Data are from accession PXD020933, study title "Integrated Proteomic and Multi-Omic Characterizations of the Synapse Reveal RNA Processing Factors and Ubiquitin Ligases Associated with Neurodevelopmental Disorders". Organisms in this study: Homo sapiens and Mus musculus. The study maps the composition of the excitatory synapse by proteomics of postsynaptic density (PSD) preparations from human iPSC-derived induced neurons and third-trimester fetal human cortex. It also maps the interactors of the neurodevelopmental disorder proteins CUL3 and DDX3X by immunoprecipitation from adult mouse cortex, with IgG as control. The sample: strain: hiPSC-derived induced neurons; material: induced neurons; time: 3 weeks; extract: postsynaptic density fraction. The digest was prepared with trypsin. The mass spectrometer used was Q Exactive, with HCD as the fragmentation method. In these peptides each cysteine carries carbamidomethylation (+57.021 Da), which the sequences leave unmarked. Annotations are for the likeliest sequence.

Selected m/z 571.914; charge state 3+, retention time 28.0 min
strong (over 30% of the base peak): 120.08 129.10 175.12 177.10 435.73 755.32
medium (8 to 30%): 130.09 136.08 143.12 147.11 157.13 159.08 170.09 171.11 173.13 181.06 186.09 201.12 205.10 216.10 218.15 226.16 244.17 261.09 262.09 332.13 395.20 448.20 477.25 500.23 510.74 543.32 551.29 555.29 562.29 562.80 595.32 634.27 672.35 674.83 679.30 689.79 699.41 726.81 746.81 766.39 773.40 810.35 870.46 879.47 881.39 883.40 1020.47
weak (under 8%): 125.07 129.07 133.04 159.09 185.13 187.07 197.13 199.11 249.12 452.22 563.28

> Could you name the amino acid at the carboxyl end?
Arginine, symbol R.

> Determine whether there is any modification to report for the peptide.
Nope.

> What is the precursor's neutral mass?
The m/z less the proton mass (1.00728), all multiplied by 3, is 1712.720 Da.

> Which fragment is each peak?
120.08: Imm-F, 133.04: Imm-C(cam), 136.08: Imm-Y, 175.12: y1, 177.10: a2, 205.10: b2, 395.20: y3, 510.74: y8++, 595.32: y5, 634.27: y10++, 689.79: y11-NH3++, 726.81: y12++, 746.81: y13-NH3++, 755.32: y13++, 883.40: y7, 1020.47: y8

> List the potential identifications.
GFGGQSCHQCSLGYR (99%)

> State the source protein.
Laminin subunit alpha-1 (Lama1, P19137, Mus musculus), residues 1075 to 1089.